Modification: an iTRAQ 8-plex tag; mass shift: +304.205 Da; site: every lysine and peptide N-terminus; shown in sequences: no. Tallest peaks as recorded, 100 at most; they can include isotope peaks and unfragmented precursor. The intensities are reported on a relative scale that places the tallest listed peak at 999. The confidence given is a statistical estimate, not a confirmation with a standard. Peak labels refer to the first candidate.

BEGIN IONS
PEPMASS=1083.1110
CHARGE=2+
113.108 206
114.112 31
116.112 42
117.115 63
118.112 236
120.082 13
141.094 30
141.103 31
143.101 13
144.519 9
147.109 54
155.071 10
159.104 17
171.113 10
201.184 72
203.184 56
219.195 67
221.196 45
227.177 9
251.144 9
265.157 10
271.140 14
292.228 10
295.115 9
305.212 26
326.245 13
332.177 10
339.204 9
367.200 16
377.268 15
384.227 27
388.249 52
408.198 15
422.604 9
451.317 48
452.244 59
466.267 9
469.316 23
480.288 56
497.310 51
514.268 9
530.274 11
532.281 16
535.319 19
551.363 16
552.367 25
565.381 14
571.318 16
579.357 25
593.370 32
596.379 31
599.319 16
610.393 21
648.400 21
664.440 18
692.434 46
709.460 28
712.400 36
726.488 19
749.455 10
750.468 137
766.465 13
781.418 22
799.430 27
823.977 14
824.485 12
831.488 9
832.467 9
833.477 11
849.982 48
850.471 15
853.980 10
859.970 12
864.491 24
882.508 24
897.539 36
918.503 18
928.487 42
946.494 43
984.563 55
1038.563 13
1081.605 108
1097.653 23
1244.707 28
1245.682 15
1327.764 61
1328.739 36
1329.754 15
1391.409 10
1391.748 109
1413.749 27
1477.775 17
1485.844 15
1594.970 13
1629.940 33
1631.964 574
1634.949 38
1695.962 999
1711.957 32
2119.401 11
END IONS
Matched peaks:
* 451.317 = y(1) +K
* 552.367 = y(2) +T
* 750.468 = y(4) +PT
* 897.539 = y(5) +F
* 984.563 = y(6) +S
* 1097.653 = y(7) +L
* 1244.707 = y(8) +F
* 1391.748 = y(9) +M(+15.99)
* 1327.764 = y(9)-CH4SO
* 305.212 = whole tag
* 113.108 = reporter
* 114.112 = reporter
* 116.112 = reporter
* 117.115 = reporter
* 118.112 = reporter
Hits:
1. ALERM(+15.99)FLSFPTTK: 0.90
Elemental formula: C85[13C]14H161N23[15N]2O26S
Calculated mass: 2164.2176 Da
Residues whose order the peaks leave open: A1-R4, P10-T11

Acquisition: Species sampled: Homo sapiens. Sample conditions: material: wound scraping; clinical group: neuropathic diabetic foot ulcer. Proteins were digested with trypsin. Instrument used: Q Exactive. Peaks come from MaxQuant's processed lists, in which most multiply charged fragments are given as 1+.